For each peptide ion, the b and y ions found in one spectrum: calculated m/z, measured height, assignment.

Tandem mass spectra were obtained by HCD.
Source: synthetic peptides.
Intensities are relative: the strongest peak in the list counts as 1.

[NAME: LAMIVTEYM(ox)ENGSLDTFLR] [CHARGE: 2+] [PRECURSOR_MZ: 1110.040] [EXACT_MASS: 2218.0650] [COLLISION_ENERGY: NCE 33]
|| Mass || norm. int. || ion ||
|| 175.119 || 0.25 || y_1 ||
|| 185.128 || 0.37 || b_2 ||
|| 288.203 || 0.07 || y_2 ||
|| 316.169 || 1.00 || b_3 ||
|| 429.253 || 0.23 || b_4 ||
|| 435.271 || 0.08 || y_3 ||
|| 528.321 || 0.06 || b_5 ||
|| 536.319 || 0.49 || y_4 ||
|| 651.346 || 0.09 || y_5 ||
|| 764.430 || 0.17 || y_6 ||
|| 908.484 || 0.28 || y_8 ||
|| 1022.527 || 0.24 || y_9 ||
|| 1151.569 || 0.25 || y_10 ||
|| 1298.604 || 0.17 || y_11 ||
|| 1461.668 || 0.09 || y_12 ||
|| 1590.710 || 0.07 || y_13 ||
|| 1691.758 || 0.07 || y_14 ||

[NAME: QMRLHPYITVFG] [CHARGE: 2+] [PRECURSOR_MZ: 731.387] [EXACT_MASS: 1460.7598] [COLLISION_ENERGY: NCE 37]
|| Mass || norm. int. || ion ||
|| 223.108 || 0.16 || y_2 ||
|| 382.205 || 0.21 || b_6^2 ||
|| 416.207 || 0.06 || b_3 ||
|| 463.737 || 0.39 || b_7^2 ||
|| 520.279 || 0.13 || b_8^2 ||
|| 529.292 || 0.07 || b_4 ||
|| 570.803 || 0.03 || b_9^2 ||
|| 620.337 || 0.01 || b_10^2 ||
|| 666.350 || 1.00 || b_5 ||
|| 667.358 || 0.24 || y_11^2 ||
|| 763.403 || 0.01 || b_6 ||
|| 926.466 || 0.10 || b_7 ||
|| 1039.551 || 0.03 || b_8 ||
|| 1140.598 || 0.02 || b_9 ||

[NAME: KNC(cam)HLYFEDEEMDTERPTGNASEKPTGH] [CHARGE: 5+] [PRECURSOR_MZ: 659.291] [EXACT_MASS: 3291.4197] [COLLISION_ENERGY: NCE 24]
|| Mass || norm. int. || ion ||
|| 156.077 || 0.22 || y_1 ||
|| 213.098 || 0.05 || y_2 ||
|| 270.150 || 0.10 || y_5^2 ||
|| 270.621 || 0.13 || b_4^2 ||
|| 327.163 || 0.49 || b_5^2 ||
|| 378.188 || 0.07 || y_7^2 ||
|| 408.695 || 0.80 || b_6^2 ||
|| 411.199 || 0.37 || y_4 ||
|| 451.229 || 0.05 || y_13^3 ||
|| 482.229 || 0.60 || b_7^2 ||
|| 527.925 || 0.40 || y_15^3 ||
|| 539.294 || 0.11 || y_5 ||
|| 540.235 || 0.58 || b_4 ||
|| 546.750 || 0.49 || b_8^2 ||
|| 566.268 || 0.16 || y_16^3 ||
|| 598.289 || 0.12 || y_12^2 ||
|| 604.264 || 0.41 || b_9^2 ||
|| 609.948 || 0.38 || y_17^3 ||
|| 652.962 || 0.35 || y_18^3 ||
|| 668.336 || 0.12 || y_6 ||
|| 668.785 || 0.20 || b_10^2 ||
|| 676.339 || 0.06 || y_13^2 ||
|| 695.976 || 0.24 || y_19^3 ||
|| 699.960 || 0.05 || b_16^3 ||
|| 733.306 || 0.25 || b_11^2 ||
|| 734.319 || 0.88 || y_20^3 ||
|| 740.861 || 0.09 || y_14^2 ||
|| 755.368 || 0.07 || y_7 ||
|| 765.993 || 0.05 || b_18^3 ||
|| 777.333 || 0.64 || y_21^3 ||
|| 791.384 || 0.19 || y_15^2 ||
|| 798.827 || 0.04 || b_12^2 ||
|| 816.382 || 0.24 || b_6 ||
|| 823.014 || 0.16 || b_20^3 ||
|| 826.356 || 1.00 || y_22^3 ||
|| 848.898 || 0.30 || y_16^2 ||
|| 856.340 || 0.16 || b_13^2 ||
|| 875.704 || 0.05 || b_22^3 ||
|| 880.710 || 0.33 || y_23^3 ||
|| 914.418 || 0.36 || y_17^2 ||
|| 918.718 || 0.04 || b_23^3 ||
|| 963.451 || 0.06 || b_7 ||
|| 978.939 || 0.15 || y_18^2 ||
|| 1043.461 || 0.15 || y_19^2 ||
|| 1100.974 || 0.16 || y_20^2 ||
|| 1165.495 || 0.11 || y_21^2 ||

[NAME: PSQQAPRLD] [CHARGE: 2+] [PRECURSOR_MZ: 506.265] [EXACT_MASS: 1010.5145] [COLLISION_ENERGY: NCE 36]
|| Mass || norm. int. || ion ||
|| 134.045 || 0.03 || y_1 ||
|| 185.092 || 0.14 || b_2 ||
|| 247.129 || 0.01 || y_2 ||
|| 250.645 || 0.03 || y_4^2 ||
|| 286.164 || 0.01 || y_5^2 ||
|| 313.151 || 0.07 || b_3 ||
|| 383.204 || 0.03 || b_7^2 ||
|| 403.230 || 0.04 || y_3 ||
|| 414.222 || 0.01 || y_7^2 ||
|| 439.746 || 0.01 || b_8^2 ||
|| 441.209 || 0.06 || b_4 ||
|| 500.283 || 0.50 || y_4 ||
|| 512.246 || 0.03 || b_5 ||
|| 571.320 || 0.49 || y_5 ||
|| 609.299 || 0.01 || b_6 ||
|| 699.378 || 0.44 || y_6 ||
|| 765.400 || 0.01 || b_7 ||
|| 827.437 || 0.31 || y_7 ||
|| 878.484 || 0.01 || b_8 ||
|| 914.469 || 1.00 || y_8 ||

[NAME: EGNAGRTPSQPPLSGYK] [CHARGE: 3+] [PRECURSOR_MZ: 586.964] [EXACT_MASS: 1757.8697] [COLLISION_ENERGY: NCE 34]
|| Mass || norm. int. || ion ||
|| 147.113 || 0.20 || y_1 ||
|| 187.071 || 0.06 || b_2 ||
|| 301.114 || 0.06 || b_3 ||
|| 310.176 || 0.04 || y_2 ||
|| 332.687 || 0.05 || y_6^2 ||
|| 367.198 || 0.05 || y_3 ||
|| 381.213 || 0.32 || y_7^2 ||
|| 445.243 || 0.03 || y_8^2 ||
|| 454.230 || 0.14 || y_4 ||
|| 567.314 || 0.07 || y_5 ||
|| 664.366 || 0.40 || y_6 ||
|| 694.370 || 0.22 || y_13^2 ||
|| 729.889 || 0.13 || y_14^2 ||
|| 761.419 || 1.00 || y_7 ||
|| 786.910 || 0.06 || y_15^2 ||
|| 815.421 || 0.08 || y_16^2 ||
|| 870.406 || 0.07 || b_9 ||
|| 998.465 || 0.08 || b_10 ||

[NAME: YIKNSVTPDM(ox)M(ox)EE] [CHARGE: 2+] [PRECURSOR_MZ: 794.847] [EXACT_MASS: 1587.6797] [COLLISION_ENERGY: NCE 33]
|| Mass || norm. int. || ion ||
|| 148.060 || 0.05 || y_1 ||
|| 277.155 || 0.20 || b_2 ||
|| 403.724 || 0.01 || b_7^2 ||
|| 405.250 || 0.06 || b_3 ||
|| 424.138 || 0.30 || y_3 ||
|| 509.764 || 0.05 || b_9^2 ||
|| 519.293 || 0.21 || b_4 ||
|| 571.174 || 0.19 || y_4 ||
|| 583.282 || 0.05 || b_10^2 ||
|| 606.325 || 0.11 || b_5 ||
|| 656.799 || 0.01 || b_11^2 ||
|| 686.201 || 0.05 || y_5 ||
|| 705.393 || 0.19 || b_6 ||
|| 783.254 || 1.00 || y_6 ||
|| 806.441 || 0.29 || b_7 ||
|| 884.301 || 0.31 || y_7 ||
|| 903.493 || 0.01 || b_8 ||
|| 1018.520 || 0.05 || b_9 ||
|| 1165.556 || 0.03 || b_10 ||
|| 1312.540 || 0.09 || y_11 ||
|| 1425.624 || 0.01 || y_12 ||

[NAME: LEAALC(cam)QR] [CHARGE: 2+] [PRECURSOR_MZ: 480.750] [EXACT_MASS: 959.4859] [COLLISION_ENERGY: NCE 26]
|| Mass || norm. int. || ion ||
|| 175.119 || 0.02 || y_1 ||
|| 243.134 || 0.46 || b_2 ||
|| 288.650 || 0.03 || y_4^2 ||
|| 303.178 || 0.02 || y_2 ||
|| 314.171 || 0.13 || b_3 ||
|| 324.168 || 0.02 || y_5^2 ||
|| 359.687 || 0.06 || y_6^2 ||
|| 385.208 || 0.06 || b_4 ||
|| 424.208 || 0.02 || y_7^2 ||
|| 463.208 || 0.17 || y_3 ||
|| 498.292 || 0.01 || b_5 ||
|| 576.292 || 0.23 || y_4 ||
|| 647.329 || 0.24 || y_5 ||
|| 718.366 || 1.00 || y_6 ||
|| 847.409 || 0.15 || y_7 ||